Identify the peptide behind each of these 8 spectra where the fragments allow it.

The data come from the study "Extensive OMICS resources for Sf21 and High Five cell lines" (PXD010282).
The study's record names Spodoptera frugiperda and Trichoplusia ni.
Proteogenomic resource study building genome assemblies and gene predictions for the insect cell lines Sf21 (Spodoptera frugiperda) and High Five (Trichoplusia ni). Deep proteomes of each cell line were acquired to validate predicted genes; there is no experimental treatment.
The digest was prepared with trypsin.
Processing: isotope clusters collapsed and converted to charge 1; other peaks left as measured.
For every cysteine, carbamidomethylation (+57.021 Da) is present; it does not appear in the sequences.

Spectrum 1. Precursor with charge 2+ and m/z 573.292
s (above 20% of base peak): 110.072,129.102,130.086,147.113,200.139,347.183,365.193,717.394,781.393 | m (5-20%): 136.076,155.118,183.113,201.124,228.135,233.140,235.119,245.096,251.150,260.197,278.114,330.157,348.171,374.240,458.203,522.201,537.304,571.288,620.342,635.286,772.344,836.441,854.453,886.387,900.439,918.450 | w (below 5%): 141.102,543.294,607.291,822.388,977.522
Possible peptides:
  NIHPM[Oxidation]YNIK | 0.99
Mods: oxidation on M5
Monoisotopic mass: 1144.5699 Da
Annotated peaks: 147.113 -> y1 +K; 260.197 -> y2 +I; 374.240 -> y3 +N; 537.304 -> y4 +Y; 781.393 -> y6 +PM[Oxidation]; 918.450 -> y7 +H; 228.135 -> b2 +NI; 365.193 -> b3 +H; 772.344 -> b6 +PM[Oxidation]Y; 886.387 -> b7 +N; 129.102 -> y1-H2O; 130.086 -> y1-NH3; 620.342 -> y5-CH4SO; 717.394 -> y6-CH4SO; 854.453 -> y7-CH4SO; 347.183 -> b3-H2O; 348.171 -> b3-NH3; 822.388 -> b7-CH4SO; 200.139 -> a2; 235.119 -> internal HP; 245.096 -> internal PM[Oxidation]; 251.150 -> internal IH; 278.114 -> internal YN; 522.201 -> internal PM[Oxidation]YN; 635.286 -> internal PM[Oxidation]YNI; 110.072 -> imm(H); 136.076 -> imm(Y)

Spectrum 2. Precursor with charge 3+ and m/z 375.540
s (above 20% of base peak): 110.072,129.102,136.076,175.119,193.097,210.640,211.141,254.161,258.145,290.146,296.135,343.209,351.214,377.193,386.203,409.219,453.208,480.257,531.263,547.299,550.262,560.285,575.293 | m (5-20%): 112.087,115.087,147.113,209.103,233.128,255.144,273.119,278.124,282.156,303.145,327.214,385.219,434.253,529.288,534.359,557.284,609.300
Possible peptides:
  SAHLAELQQK | 0.99
Mods: none
Monoisotopic mass: 1123.5986 Da
Annotated peaks: 147.113 -> y1 +K; 296.135 -> b3 +SAH; 409.219 -> b4 +L; 480.257 -> b5 +A; 609.300 -> b6 +E; 129.102 -> y1-H2O; 258.145 -> y2-NH3; 385.219 -> y3-H2O; 386.203 -> y3-NH3; 278.124 -> b3-H2O; 110.072 -> imm(H)

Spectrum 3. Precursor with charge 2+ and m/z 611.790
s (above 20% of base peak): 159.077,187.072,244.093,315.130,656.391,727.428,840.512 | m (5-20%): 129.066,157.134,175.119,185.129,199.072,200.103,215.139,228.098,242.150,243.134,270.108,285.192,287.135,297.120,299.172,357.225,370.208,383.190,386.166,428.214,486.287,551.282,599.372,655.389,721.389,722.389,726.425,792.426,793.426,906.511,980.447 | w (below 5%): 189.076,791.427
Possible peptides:
  LEAQNMVMMR | 0.60
Annotated peaks: 175.119 -> y1 +R; 980.447 -> y8; 243.134 -> b2 +LE; 215.139 -> a2

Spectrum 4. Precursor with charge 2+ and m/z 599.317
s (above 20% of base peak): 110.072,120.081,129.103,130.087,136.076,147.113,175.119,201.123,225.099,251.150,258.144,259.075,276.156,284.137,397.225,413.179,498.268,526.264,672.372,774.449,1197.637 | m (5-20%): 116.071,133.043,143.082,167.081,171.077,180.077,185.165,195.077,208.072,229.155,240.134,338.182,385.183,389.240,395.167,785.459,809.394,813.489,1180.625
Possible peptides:
  STSHLPWIEK | 0.99
Mods: none
Monoisotopic mass: 1196.6190 Da
Annotated peaks: 147.113 -> y1 +K; 276.156 -> y2 +E; 389.240 -> y3 +I; 672.372 -> y5 +PW; 785.459 -> y6 +L; 413.179 -> b4; 526.264 -> b5 +L; 809.394 -> b7 +PW; 129.103 -> y1-H2O; 130.087 -> y1-NH3; 258.144 -> y2-H2O; 171.077 -> b2-H2O; 395.167 -> b4-H2O; 385.183 -> a4; 498.268 -> a5; 225.099 -> internal SH; 251.150 -> internal HL; 338.182 -> internal SHL; 397.225 -> internal LPW; 110.072 -> imm(H)

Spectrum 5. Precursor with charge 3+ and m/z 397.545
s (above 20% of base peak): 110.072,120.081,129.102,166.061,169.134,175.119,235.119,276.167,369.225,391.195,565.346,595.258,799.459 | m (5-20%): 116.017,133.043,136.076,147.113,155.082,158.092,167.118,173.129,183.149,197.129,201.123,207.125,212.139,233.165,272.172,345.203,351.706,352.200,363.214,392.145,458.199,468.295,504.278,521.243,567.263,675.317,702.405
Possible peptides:
  KVVACEIDTR | 0.90
Mods: only the fixed ones
Monoisotopic mass: 1189.6125 Da
Annotated peaks: 175.119 -> y1 +R; 276.167 -> y2 +T; 391.195 -> y3 +D; 504.278 -> y4 +I; 158.092 -> y1-NH3; 133.043 -> imm(C(cam))

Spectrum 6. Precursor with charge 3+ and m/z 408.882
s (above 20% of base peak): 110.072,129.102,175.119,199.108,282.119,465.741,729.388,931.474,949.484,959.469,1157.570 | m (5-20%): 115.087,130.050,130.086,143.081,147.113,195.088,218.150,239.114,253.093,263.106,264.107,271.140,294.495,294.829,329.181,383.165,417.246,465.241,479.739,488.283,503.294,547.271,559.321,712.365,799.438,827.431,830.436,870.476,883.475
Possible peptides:
  GAIHDTAAAAQAK | 0.90
Mods: none
Monoisotopic mass: 1223.6258 Da
Annotated peaks: 147.113 -> y1 +K; 218.150 -> y2 +A; 417.246 -> y4 +AQ; 488.283 -> y5 +A; 559.321 -> y6 +A; 129.102 -> y1-H2O; 130.086 -> y1-NH3; 329.181 -> y3-NH3; 271.140 -> internal AAQ; 110.072 -> imm(H)

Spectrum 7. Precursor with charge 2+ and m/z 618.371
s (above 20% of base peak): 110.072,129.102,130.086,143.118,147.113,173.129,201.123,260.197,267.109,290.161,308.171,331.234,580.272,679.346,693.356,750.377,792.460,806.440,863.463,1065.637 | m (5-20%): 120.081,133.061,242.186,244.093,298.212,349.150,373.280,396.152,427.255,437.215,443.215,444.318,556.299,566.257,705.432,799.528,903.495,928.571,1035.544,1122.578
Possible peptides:
  AVHEELALILK | 0.99
Mods: none
Monoisotopic mass: 1234.7285 Da
Annotated peaks: 147.113 -> y1 +K; 260.197 -> y2 +L; 373.280 -> y3 +I; 799.528 -> y7; 928.571 -> y8 +E; 1065.637 -> y9 +H; 308.171 -> b3 +AVH; 437.215 -> b4 +E; 566.257 -> b5 +E; 679.346 -> b6 +L; 750.377 -> b7 +A; 863.463 -> b8 +L; 129.102 -> y1-H2O; 130.086 -> y1-NH3; 242.186 -> y2-H2O; 290.161 -> b3-H2O; 143.118 -> a2; 267.109 -> internal HE; 298.212 -> internal LAL; 396.152 -> internal HEE; 427.255 -> internal ELAL; 443.215 -> internal EELA; 110.072 -> imm(H)

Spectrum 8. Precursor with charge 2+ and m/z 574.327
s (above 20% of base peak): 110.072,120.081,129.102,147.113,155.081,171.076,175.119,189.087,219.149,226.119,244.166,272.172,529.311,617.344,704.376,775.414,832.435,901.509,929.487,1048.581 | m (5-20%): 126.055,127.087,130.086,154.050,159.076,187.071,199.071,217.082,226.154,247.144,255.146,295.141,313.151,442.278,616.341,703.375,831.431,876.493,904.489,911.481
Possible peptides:
  VFTTRPTTPK | 0.90
Mods: none
Monoisotopic mass: 1146.6397 Da
Annotated peaks: 147.113 -> y1 +K; 244.166 -> y2 +P; 901.509 -> y8; 1048.581 -> y9 +F; 247.144 -> b2 +VF; 904.489 -> b8; 129.102 -> y1-H2O; 130.086 -> y1-NH3; 226.154 -> y2-H2O; 219.149 -> a2; 876.493 -> a8; 120.081 -> imm(F)